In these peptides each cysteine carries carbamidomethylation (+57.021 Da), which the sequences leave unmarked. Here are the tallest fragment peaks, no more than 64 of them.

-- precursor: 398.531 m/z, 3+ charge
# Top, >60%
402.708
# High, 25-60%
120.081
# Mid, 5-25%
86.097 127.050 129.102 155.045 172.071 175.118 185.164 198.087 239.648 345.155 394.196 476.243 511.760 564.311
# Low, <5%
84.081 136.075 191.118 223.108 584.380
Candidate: GNAFPNDFRR
Estimated confidence: 0.99
Modifications: none
Formula: C52H76N18O15
Matched intensity: 70%
Bonds covered: 5 of 9
Observed mass: 1192.571 Da
Assignments: 402.708 (y6^2), 120.081 (imm F), 172.071 (b2), 239.648 (y3^2), 476.243 (y7^2), 511.760 (y8^2), 175.118 (y1), 394.196 (y6-NH3^2), 155.045 (b2-NH3)

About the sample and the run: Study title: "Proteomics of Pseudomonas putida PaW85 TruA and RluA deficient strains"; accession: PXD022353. Taxonomy: Pseudomonas putida KT2440. Digested with trypsin. Measurements were performed with LTQ Orbitrap XL as the instrument.